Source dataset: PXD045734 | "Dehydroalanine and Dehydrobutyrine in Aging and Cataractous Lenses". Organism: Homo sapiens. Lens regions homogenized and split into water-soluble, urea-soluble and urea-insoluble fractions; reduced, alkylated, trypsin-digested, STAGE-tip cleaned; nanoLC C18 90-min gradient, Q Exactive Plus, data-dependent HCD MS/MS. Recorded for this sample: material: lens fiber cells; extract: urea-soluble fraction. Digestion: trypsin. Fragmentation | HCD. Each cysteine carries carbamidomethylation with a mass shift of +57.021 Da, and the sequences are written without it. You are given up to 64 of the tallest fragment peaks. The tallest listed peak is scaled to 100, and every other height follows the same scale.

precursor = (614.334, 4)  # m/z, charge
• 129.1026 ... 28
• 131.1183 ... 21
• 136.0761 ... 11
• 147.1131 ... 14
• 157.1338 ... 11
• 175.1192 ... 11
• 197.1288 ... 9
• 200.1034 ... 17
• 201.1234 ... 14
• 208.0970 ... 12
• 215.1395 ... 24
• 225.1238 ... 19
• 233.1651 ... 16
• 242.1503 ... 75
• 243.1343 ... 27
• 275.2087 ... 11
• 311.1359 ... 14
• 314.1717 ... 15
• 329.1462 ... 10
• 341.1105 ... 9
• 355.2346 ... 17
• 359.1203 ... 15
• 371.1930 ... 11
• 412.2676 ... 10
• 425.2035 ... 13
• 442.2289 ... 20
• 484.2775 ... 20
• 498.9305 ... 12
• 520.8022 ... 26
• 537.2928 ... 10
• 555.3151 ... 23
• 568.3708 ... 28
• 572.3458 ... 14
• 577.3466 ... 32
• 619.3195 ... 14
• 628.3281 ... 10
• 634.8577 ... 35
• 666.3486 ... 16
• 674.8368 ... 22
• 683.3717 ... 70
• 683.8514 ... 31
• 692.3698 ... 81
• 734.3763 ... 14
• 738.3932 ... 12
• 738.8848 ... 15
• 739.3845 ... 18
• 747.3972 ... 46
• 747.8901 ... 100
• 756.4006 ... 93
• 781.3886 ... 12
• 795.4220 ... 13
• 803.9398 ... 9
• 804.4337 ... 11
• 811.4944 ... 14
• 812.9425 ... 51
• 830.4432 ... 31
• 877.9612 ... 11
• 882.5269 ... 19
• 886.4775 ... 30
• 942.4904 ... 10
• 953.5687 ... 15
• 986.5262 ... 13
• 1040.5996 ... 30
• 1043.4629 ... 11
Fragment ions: 129.10 [y1-H2O] | 147.11 [y1] | 200.10 [int(AQ)] | 201.12 [int(IS)] | 215.14 [int(LE-CO)] | 225.12 [b2-NH3] | 242.15 [b2] | 243.13 [int(LE)] | 275.21 [y2] | 311.14 [int(EAQ-H2O)] | 314.17 [int(LEA)] | 329.15 [int(EAQ)] | 355.23 [b3] | 359.12 [int(QDD)] | 371.19 [int(QLE)] | 412.27 [y3] | 442.23 [int(QLEA)] | 484.28 [b4] | 520.80 [y9²⁺] | 537.29 [int(KDRH)] | 555.32 [b5] | 568.37 [y4] | 577.35 [y10²⁺] | 634.86 [y11²⁺] | 666.35 [b6-NH3] | 683.37 [b6] | 692.37 [y12²⁺] | 738.39 [y19³⁺] | 747.40 [y13-H2O²⁺] | 747.89 [y13-NH3²⁺] | 756.40 [y13²⁺] | 803.94 [y14-H2O²⁺] | 804.43 [y14-NH3²⁺] | 811.49 [y6] | 812.94 [y14²⁺] | 830.44 [b7] | 877.96 [b16-NH3²⁺] | 882.53 [y7] | 953.57 [y8] | 1040.60 [y9]
Putative IDs:
1) LQLEAQFLQDDISAAKDRHKK (99%)
PTMs: none
Explained intensity: 76%
Backbone bonds with an ion: 18 of 20
Organism: Homo sapiens
Residues the ladder does not order: L1-Q2, K16-D17